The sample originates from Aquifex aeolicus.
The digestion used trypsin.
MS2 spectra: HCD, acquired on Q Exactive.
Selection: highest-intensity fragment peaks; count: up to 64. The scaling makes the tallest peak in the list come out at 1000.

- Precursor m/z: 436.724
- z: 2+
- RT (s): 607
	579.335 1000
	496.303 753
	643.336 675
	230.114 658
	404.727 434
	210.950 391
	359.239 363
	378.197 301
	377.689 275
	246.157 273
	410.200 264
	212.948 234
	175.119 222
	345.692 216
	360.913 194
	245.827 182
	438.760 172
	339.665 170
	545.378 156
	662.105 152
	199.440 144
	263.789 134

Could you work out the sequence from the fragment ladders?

Precursor neutral mass is 871.433 Da (m/z 436.724, charge state 2+).

The y-ion series, read from the C-terminus, with a start of 19.018 (water plus a proton):
y1 175.119: +156.101 = R
y2 246.157: +71.038 = A
y3 359.239: +113.082 = L/I
y4 496.303: +137.064 = H
y5 643.336: +147.033 = M(+15.99)
The whole peptide (MH+) lies 229.10 above the last y ion, matching perhaps Q + T (order unknown)

Together the steps give [229.10 Da]M[Oxidation]HLAR, with each open stretch written as its mass. I and L are not distinguished.

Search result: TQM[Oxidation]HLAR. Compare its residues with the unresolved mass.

229.10 = TQ (calculated 229.106)
Calculated mass 871.433 Da; observed 871.433 Da.

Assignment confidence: 0.99
What each peak is:
175.119 y1
230.114 b2
246.157 y2
359.239 y3
377.689 y6-NH3²⁺
404.727 prec-CH4SO²⁺
496.303 y4
579.335 y5-CH4SO
643.336 y5